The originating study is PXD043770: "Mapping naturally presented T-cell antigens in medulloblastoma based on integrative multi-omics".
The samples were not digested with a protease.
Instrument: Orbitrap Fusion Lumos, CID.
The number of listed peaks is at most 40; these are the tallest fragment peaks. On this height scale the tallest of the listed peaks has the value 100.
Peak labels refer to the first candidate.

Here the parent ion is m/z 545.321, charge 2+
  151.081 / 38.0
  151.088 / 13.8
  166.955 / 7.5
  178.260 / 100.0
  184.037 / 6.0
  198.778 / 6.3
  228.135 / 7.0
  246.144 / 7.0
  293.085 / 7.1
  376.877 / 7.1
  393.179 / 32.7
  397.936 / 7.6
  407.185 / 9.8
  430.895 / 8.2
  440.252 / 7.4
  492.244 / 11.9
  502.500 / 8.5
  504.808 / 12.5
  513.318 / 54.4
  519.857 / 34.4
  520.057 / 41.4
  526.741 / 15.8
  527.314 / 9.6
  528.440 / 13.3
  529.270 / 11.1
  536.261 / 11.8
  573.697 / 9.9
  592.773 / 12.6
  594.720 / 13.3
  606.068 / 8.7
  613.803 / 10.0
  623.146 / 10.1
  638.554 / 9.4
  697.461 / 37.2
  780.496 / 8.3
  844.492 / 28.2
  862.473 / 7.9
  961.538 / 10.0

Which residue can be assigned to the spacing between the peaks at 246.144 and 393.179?
Gap 147.035: methionine (M) with oxidation, residue mass 147.035.

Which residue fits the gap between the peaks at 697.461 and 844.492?
That is a gap of 147.031, so it matches methionine (M) with oxidation (residue mass 147.035).

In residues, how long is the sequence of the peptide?
Peptide length = 9 residues.

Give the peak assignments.
y2 +QV = 246.144, y3 +M[Oxidation] = 393.179, y4 +V = 492.244, y7 +KEL = 862.473, y8 +V = 961.538, b6 = 697.461, b7 +M[Oxidation] = 844.492, y2-H2O = 228.135, b7-CH4SO = 780.496, precursor-CH4SO++ = 513.318

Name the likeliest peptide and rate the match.
1. KVKELVM[Oxidation]QV, 99%

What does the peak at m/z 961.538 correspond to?
m/z 961.538 corresponds to y8, i.e. the last 8 residues (VKELVMQV), charge 1+.